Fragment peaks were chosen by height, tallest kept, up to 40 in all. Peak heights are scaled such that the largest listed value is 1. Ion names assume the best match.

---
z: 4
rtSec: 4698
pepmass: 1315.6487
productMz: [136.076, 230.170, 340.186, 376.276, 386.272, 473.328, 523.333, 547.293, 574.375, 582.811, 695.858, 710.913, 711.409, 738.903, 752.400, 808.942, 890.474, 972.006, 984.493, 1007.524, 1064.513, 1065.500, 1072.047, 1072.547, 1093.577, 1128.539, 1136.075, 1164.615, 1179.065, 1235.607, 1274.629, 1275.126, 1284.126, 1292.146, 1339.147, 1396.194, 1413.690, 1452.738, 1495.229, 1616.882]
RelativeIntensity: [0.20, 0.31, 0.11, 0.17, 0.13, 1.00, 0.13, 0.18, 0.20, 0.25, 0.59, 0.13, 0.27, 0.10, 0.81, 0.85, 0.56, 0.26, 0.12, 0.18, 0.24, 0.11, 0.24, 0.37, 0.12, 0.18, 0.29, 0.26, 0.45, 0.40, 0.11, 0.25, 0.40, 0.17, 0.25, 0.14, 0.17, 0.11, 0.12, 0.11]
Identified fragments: 376.276 y1+, 473.328 y2+, 574.375 y3+, 710.913 y8++, 1128.539 y15++, 1179.065 y16++, 1235.607 y17++, 1292.146 y18++, 1413.690 y20++, 1495.229 y21++, 386.272 b1+, 523.333 b2+, 1093.577 b6+, 547.293 b6++, 1164.615 b7+, 582.811 b7++, 695.858 b9++, 752.400 b10++, 1616.882 b11+, 808.942 b11++, 890.474 b12++, 972.006 b13++, 1007.524 b14++, 1072.047 b15++, 1136.075 b16++, 1274.629 b18++, 1339.147 b19++, 340.186 int PEL, 136.076 imm Y, 230.170 tag ion, 1072.547 b15++ iso1, 1275.126 b18++ iso1
Best hit: [+229.1629]-RHPYFYAPELLYYAEQYNEILTQ[+0.9840]C[+57.0215]C[+57.0215]AEADK[+229.1629]ESC[+57.0215]LTPK[+229.1629]
Match probability: 35%
Not ruled out: [+229.1629]-RHPYFYAPELLYYAEQYN[+0.9840]EILTQC[+57.0215]C[+57.0215]AEADK[+229.1629]ESC[+57.0215]LTPK[+229.1629], probability 20%
Measured neutral mass: 5258.566 Da

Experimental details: The sample material stems from Mus musculus. Sample conditions: strain: C57BL/6N; sex: male and female mixed in TMT set. Enzymatic digestion was performed using trypsin. Instrument: Orbitrap Exploris 240; fragmentation: HCD.